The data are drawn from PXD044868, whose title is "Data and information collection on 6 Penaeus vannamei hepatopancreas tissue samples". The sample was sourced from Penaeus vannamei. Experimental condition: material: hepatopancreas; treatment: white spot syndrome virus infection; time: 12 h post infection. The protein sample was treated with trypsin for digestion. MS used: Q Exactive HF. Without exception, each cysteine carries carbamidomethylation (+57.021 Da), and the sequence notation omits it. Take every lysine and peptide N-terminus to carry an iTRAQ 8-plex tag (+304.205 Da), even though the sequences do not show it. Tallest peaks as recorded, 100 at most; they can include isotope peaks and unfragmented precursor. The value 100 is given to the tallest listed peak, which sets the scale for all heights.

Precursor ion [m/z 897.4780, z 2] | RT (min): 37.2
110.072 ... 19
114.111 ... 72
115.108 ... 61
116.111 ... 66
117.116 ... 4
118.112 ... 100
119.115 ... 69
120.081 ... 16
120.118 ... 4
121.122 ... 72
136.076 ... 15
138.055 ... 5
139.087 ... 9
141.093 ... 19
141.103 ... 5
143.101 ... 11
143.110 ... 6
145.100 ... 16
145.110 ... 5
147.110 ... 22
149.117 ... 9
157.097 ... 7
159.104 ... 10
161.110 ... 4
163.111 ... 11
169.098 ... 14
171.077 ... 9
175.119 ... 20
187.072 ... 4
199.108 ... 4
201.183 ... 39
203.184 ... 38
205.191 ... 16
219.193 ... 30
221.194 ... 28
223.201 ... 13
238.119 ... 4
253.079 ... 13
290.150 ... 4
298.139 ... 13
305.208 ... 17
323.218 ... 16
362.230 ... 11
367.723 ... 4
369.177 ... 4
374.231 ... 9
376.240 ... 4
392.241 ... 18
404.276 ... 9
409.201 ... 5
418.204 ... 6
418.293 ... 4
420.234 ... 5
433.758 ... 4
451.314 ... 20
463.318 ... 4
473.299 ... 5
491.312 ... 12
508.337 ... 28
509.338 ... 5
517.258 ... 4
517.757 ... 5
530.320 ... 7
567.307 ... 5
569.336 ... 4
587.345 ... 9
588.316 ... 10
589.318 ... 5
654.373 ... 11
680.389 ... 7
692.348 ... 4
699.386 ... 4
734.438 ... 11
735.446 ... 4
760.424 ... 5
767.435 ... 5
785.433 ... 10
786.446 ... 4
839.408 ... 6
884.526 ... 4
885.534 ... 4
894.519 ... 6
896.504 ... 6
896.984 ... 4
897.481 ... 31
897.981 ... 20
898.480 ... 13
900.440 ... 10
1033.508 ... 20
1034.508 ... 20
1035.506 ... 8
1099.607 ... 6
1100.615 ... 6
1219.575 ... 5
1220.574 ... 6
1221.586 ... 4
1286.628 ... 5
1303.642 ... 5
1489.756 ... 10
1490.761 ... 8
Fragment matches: 114.111 = reporter, 115.108 = reporter, 116.111 = reporter, 117.116 = reporter, 118.112 = reporter, 119.115 = reporter, 120.118 = reporter, 121.122 = reporter, 136.076 = Y immonium, 392.241 = b1, 451.314 = y1, 463.318 = a2, 473.299 = b2-18, 491.312 = b2, 508.337 = y2, 509.338 = y2 isotope, 654.373 = b3, 680.389 = y4, 894.519 = y6, 897.481 = precursor^2+, 897.981 = precursor^2+ isotope, 898.480 = precursor^2+ 2nd isotope, 900.440 = b5, 1286.628 = b9, 1303.642 = y9
Candidate sequences:
- SVYMDTLGDGK [99%]
Mass error: -4.2 ppm
Matched intensity: 47%
Bonds covered: 7 of 10
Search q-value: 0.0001
Protein match: Oplophorus-luciferin 2-monooxygenase non-catalytic subunit (C7M84_006062, A0A423TG08)
Order not fixed by the main ion series: M4-D5, T6-L7, G8-D9